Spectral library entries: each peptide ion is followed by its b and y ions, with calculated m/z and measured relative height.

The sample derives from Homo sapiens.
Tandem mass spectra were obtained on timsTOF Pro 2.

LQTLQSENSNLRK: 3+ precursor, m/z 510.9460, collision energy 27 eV
366.2116: 74% = y6 2+
474.2489: 100% = y8 2+
538.2782: 31% = y9 2+
594.8202: 8% = y10 2+
617.3729: 18% = y5
645.3441: 49% = y11 2+
709.3734: 8% = y12 2+
731.4158: 21% = y6
947.4905: 8% = y8
1075.5491: 17% = y9

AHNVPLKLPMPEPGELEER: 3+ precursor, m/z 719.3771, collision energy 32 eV
304.1616: 61% = y2
323.1462: 51% = b3
415.2061: 59% = y7 2+
422.2146: 59% = b4
433.2041: 12% = y3
437.2689: 24% = b8 2+
479.7274: 37% = y8 2+
485.7953: 100% = b9 2+
528.2538: 85% = y9 2+
546.2882: 32% = y4
551.3155: 36% = b10 2+
593.7740: 19% = y10 2+
599.8419: 26% = b11 2+
632.3515: 19% = b6
642.3005: 39% = y11 2+
664.3632: 17% = b12 2+
732.3522: 32% = y6
762.8900: 31% = y13 2+
829.4050: 45% = y7
867.9584: 18% = y15 2+
873.5305: 8% = b8
917.4926: 34% = y16 2+
958.4476: 19% = y8
974.5140: 52% = y17 2+
1055.5004: 52% = y9
1101.6238: 22% = b10
1283.5936: 53% = y11
1327.7191: 19% = b12

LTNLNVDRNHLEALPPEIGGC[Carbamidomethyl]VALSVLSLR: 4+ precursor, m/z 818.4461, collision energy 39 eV
288.2030: 8% = y2
329.1819: 23% = b3
375.2350: 30% = y3
394.2554: 9% = y7 2+
488.3191: 47% = y4
556.3090: 25% = b5
559.3235: 8% = y10 2+
587.3875: 37% = y5
587.8343: 16% = y11 2+
589.3073: 14% = b10 2+
645.8493: 17% = b11 2+
655.3774: 33% = b6
674.4196: 100% = y6
710.3706: 25% = b12 2+
745.8892: 45% = b13 2+
787.5036: 41% = y7
802.4312: 52% = b14 2+
834.4611: 24% = y16 2+
850.9576: 26% = b15 2+
858.5407: 62% = y8
899.4839: 10% = b16 2+
957.6091: 29% = y9
964.0052: 65% = b17 2+
1020.5472: 19% = b18 2+
1049.0580: 14% = b19 2+
1077.5687: 46% = b20 2+
1116.1145: 17% = y21 2+
1117.6398: 9% = y10
1157.5841: 13% = b21 2+
1174.6613: 17% = y11
1177.6073: 5% = b10
1231.6827: 27% = y12
1242.6368: 7% = b23 2+
1290.6913: 11% = b11
1344.7667: 9% = y13
1419.7339: 4% = b12
1490.7710: 8% = b13
1603.8551: 23% = b14

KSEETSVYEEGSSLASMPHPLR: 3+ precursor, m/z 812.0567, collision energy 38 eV
310.1874: 68% = y5 2+
345.1768: 71% = b3
511.2842: 91% = y9 2+
575.2672: 91% = b5
591.7617: 85% = b10 2+
619.3674: 85% = y5
707.3044: 100% = b13 2+
750.4080: 30% = y6
755.8696: 55% = y14 2+
837.4399: 30% = y7
908.4771: 17% = y8
1025.4572: 42% = b19 2+

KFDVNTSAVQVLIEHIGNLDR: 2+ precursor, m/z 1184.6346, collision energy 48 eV
574.2944: 24% = y5
687.3784: 37% = y6
705.3566: 40% = b6
953.4799: 19% = y8
962.4942: 76% = b9
1179.6481: 100% = y10
1189.6212: 54% = b11
1406.7750: 43% = y12
1505.8435: 33% = y13
1681.8907: 36% = b15

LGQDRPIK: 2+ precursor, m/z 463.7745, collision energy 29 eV
414.1983: 38% = b4
513.3508: 77% = y4
570.2994: 100% = b5
628.3777: 92% = y5
667.3522: 57% = b6
756.4363: 80% = y6
813.4577: 98% = y7

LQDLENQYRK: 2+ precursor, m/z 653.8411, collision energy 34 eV
303.2139: 67% = y2
594.3358: 41% = y4
599.3035: 65% = b5
708.3787: 100% = y5
950.5054: 22% = y7
1065.5323: 43% = y8

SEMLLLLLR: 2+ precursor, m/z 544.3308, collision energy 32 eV
217.0819: 75% = b2
288.2030: 67% = y2
348.1224: 78% = b3
401.2871: 89% = y3
514.3712: 100% = y4
627.4552: 46% = y5
740.5392: 97% = y6
871.5798: 65% = y7

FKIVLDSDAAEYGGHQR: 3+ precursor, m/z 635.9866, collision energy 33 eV
276.1707: 12% = b2
303.1775: 16% = y2
359.1750: 43% = y6 2+
389.2547: 20% = b3
402.2367: 27% = b7 2+
423.6963: 32% = y7 2+
440.2365: 34% = y3
459.2148: 28% = y8 2+
459.7502: 33% = b8 2+
488.3231: 35% = b4
494.7334: 43% = y9 2+
497.2579: 95% = y4
552.2469: 14% = y10 2+
554.2794: 100% = y5
595.7629: 68% = y11 2+
601.4072: 17% = b5
653.2764: 22% = y12 2+
709.8184: 23% = y13 2+
717.3427: 78% = y6
759.3526: 11% = y14 2+
803.4662: 36% = b7
815.8947: 25% = y15 2+
846.3853: 28% = y7
917.4224: 21% = y8
918.4931: 32% = b8
988.4595: 5% = y9
989.5302: 37% = b9
1060.5674: 5% = b10
1103.4865: 29% = y10
1189.6100: 5% = b11
1190.5184: 30% = y11
1305.5454: 7% = y12
1418.6295: 5% = y13